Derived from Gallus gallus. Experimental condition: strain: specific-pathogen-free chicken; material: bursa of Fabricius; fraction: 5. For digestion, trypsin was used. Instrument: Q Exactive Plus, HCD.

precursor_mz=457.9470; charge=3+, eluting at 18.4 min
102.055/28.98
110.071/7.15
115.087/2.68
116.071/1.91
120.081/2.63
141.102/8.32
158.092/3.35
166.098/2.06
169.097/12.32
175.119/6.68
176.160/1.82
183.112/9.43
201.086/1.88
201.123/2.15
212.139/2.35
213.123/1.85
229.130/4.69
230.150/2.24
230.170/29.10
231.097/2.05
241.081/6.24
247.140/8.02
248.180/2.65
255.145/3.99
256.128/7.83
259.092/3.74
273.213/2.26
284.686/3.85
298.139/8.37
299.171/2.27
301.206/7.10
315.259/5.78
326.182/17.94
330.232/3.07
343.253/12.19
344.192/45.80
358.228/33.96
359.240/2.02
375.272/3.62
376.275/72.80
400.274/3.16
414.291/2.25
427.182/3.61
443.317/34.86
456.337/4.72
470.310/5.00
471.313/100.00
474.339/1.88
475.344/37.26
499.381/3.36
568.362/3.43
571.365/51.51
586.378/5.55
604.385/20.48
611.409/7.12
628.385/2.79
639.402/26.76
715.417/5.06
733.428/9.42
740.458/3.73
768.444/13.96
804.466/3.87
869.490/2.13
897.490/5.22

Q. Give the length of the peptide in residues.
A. Residues: 9.

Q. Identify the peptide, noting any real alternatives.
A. (+229.16)-AGIPAEEVK(+229.16)
Estimated probability: 0.99

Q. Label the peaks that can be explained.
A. Imm-E at 102.055; PA-CO internal at 141.102; PA internal at 169.097; AE internal at 201.086; intact tag at 230.170; EE-CO internal at 231.097; EE-H2O internal at 241.081; EE internal at 259.092; a1+ at 273.213; PAE internal at 298.139; b1+ at 301.206; a2+ at 330.232; b2+ at 358.228; y1+ at 376.275; PAEE internal at 427.182; a3+ at 443.317; b3+ at 471.313; y2+ at 475.344; b4+ at 568.362; y3-H2O+ at 586.378; y3+ at 604.385; a5+ at 611.409; b5+ at 639.402; y4-H2O+ at 715.417; y4+ at 733.428; b6+ at 768.444; y5+ at 804.466; a7+ at 869.490; b7+ at 897.490

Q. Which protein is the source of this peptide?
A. acetyl-CoA C-acetyltransferase (ACAT1, A0A8V0XE68), residues 73 to 81.

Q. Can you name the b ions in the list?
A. b1, b2, b3, b4, b5, b6 and b7.

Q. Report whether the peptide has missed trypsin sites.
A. Zero missed sites.